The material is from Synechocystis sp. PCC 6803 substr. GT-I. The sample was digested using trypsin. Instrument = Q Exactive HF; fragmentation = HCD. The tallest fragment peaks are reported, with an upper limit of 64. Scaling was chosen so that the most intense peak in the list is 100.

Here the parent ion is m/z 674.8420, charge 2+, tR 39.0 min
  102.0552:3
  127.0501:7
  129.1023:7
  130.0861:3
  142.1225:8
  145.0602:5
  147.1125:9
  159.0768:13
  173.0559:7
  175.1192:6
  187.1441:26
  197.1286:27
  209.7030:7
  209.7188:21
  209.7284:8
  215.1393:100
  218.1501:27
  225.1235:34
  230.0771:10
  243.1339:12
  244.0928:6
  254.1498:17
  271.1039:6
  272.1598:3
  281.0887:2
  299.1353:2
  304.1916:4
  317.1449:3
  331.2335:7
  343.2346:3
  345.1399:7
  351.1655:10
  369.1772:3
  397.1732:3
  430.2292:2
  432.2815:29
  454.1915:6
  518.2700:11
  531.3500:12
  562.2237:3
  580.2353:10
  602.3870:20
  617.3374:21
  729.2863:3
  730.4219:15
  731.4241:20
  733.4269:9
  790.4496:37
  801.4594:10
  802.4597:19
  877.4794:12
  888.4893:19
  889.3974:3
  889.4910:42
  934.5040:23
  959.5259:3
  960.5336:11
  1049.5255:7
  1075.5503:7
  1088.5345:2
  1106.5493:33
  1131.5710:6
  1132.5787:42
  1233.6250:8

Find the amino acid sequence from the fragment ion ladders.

For precursor m/z 674.8420 and charge 2+: neutral mass 1347.669 Da.

y series, C-terminal residue first, counted from water plus a proton (19.018):
y1 147.1125: +128.0947 = K
y2 218.1501: +71.0376 = A
y3 331.2335: +113.0834 = L/I
y4 432.2815: +101.0480 = T
y5 531.3500: +99.0685 = V
y6 602.3870: +71.0370 = A
y7 733.4269: +131.0399 = M
y8 790.4496: +57.0227 = G
y9 877.4794: +87.0298 = S
y10 934.5040: +57.0246 = G
y11 1049.5255: +115.0215 = D
y12 1106.5493: +57.0238 = G
Spacing between the final y ion and MH+: 242.13 = a gap, perhaps E + L/I, or K + N

Together the steps give <gap 242.13>GDGSGMAVTLAK, with each open stretch written as its mass. L = Leu or Ile.

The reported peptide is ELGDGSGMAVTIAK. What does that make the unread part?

Gap 242.13 -> EL (242.127)
Peptide mass: 1347.670 Da (calculated).

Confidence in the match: 99%
Marked peaks:
147.11 → y1
218.15 → y2
331.23 → y3
432.28 → y4
531.35 → y5
602.39 → y6
733.43 → y7
790.45 → y8
877.48 → y9
934.50 → y10
1049.53 → y11
1106.55 → y12
243.13 → b2
129.10 → y1-H2O
130.09 → y1-NH3
1088.53 → y12-H2O
225.12 → b2-H2O
397.17 → b4-H2O
454.19 → b5-H2O
729.29 → b8-H2O
102.06 → a1
215.14 → a2
272.16 → a3
127.05 → GS-H2O internal
145.06 → GS internal
173.06 → GD internal
230.08 → GDG internal